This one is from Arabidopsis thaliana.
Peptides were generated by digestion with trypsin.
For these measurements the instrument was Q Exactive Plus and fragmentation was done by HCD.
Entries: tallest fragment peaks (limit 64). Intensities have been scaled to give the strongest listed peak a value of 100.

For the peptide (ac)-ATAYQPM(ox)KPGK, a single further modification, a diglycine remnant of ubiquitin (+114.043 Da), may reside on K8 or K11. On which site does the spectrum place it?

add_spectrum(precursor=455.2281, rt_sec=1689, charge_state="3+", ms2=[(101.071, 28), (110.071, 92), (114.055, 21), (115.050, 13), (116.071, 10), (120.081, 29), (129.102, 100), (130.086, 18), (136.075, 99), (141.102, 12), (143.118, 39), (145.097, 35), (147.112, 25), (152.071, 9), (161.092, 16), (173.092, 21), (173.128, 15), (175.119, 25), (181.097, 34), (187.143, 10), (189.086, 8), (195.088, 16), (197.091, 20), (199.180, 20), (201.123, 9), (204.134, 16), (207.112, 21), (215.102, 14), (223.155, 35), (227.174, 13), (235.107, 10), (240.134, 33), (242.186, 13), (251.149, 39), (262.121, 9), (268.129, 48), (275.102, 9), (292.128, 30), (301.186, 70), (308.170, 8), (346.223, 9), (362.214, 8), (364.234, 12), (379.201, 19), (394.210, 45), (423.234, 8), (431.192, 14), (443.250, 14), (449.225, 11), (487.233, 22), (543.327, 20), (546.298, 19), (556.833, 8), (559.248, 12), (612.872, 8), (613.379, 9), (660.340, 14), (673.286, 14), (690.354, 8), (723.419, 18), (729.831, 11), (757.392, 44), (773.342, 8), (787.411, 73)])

The modification lies on K8, hence (ac)-ATAYQPM(ox)K(gg)PGK. Modification at K8 explains y1+ at 147.112, y2+ at 204.134 and y3+ at 301.186; modification at K11 does not.

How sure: 0.99
Labelled peaks: immonium Q (101.071), b1+ (114.055), y1-H2O+ (129.102), y1-NH3+ (130.086), immonium Y (136.075), y1+ (147.112), b2-H2O+ (197.091), y2+ (204.134), b2+ (215.102), b3-H2O+ (268.129), y3+ (301.186), y6++ (394.210), b4-H2O+ (431.192), p-H2O+++ (449.225), int. PM(ox)K(gg) (487.233), y4+ (543.327), b5-H2O+ (559.248), y5+ (690.354), y6+ (787.411)
Likely interfering peptide: HLILKPNGSNLR (3+, m/z 454.61): y1+ (175.119), b2+ (251.149), b3+ (364.234), y5+ (546.298), y6+ (660.340), y7+ (757.392)